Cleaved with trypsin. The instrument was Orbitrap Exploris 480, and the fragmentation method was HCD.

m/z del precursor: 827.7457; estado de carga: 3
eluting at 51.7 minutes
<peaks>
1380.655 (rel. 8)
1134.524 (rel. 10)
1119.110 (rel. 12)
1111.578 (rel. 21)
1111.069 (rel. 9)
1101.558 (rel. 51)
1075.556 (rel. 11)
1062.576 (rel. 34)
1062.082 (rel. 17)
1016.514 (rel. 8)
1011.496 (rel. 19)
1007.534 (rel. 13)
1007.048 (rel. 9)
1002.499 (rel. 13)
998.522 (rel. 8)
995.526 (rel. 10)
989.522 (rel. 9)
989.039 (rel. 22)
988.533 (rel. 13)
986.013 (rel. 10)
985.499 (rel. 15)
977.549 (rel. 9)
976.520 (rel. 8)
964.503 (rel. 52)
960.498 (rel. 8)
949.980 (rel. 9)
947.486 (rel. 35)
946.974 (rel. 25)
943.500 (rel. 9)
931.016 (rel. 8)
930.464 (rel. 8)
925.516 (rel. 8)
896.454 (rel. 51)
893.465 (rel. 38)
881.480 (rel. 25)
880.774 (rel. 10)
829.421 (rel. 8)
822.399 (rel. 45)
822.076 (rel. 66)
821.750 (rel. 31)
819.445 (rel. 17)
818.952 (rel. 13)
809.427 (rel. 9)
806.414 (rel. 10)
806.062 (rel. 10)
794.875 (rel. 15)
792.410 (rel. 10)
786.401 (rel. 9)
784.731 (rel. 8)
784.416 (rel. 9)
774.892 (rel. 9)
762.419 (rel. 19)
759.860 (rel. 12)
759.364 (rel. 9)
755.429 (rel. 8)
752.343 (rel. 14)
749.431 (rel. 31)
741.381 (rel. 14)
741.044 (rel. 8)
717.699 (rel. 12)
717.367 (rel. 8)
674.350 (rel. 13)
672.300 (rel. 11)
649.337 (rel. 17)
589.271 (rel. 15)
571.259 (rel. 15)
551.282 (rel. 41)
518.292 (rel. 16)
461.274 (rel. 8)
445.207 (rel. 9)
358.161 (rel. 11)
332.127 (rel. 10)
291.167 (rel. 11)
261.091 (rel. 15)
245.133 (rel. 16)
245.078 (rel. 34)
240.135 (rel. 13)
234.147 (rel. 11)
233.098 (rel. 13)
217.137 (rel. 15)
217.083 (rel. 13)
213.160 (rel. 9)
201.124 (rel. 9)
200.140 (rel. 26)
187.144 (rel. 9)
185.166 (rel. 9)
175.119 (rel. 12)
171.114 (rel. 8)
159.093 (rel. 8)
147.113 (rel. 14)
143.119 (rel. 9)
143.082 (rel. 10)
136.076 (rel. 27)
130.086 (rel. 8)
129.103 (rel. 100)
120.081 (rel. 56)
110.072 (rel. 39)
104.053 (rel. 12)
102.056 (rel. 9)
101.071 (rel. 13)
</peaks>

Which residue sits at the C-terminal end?
K, lysine.

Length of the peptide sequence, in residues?
Its length is 23 residues.

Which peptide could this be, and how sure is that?
EMAKETPFAEFVHAMLMGGLGSK (prob. 0.99)

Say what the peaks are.
102.056 (a(1)); 104.053 (Imm-M); 110.072 (Imm-H); 120.081 (Imm-F); 129.103 (y(1)-H2O); 130.086 (y(1)-NH3); 143.119 (internal GL-CO); 147.113 (y(1)); 171.114 (internal GL); 200.140 (internal AK); 217.137 (internal ML-CO); 233.098 (a(2)); 234.147 (y(2)); 245.133 (internal ML); 261.091 (b(2)); 291.167 (y(3)); 332.127 (b(3)); 445.207 (internal PFAE); 461.274 (y(5)); 518.292 (y(6)); 551.282 (y(11)^2); 571.259 (b(5)-H2O); 589.271 (b(5)); 649.337 (y(7)); 672.300 (b(6)-H2O); 674.350 (y(13)^2); 717.367 (y(20)^3); 717.699 (y(20)^3 iso1); 741.044 (y(21)^3); 741.381 (y(21)^3 iso1); 759.364 (b(13)^2); 759.860 (b(13)^2 iso1); 762.419 (y(8)); 784.731 (y(22)^3); 794.875 (b(14)^2); 821.750 (parent-H2O^3); 822.076 (parent-NH3^3); 893.465 (y(9)); 896.454 (y(17)^2); 946.974 (y(18)^2); 947.486 (y(10)-NH3); 964.503 (y(10)); 1002.499 (y(19)-H2O^2); 1011.496 (y(19)^2); 1075.556 (y(20)^2); 1101.558 (y(11)); 1111.069 (y(21)^2); 1111.578 (y(21)^2 iso1); 1134.524 (b(10)); 1380.655 (b(12))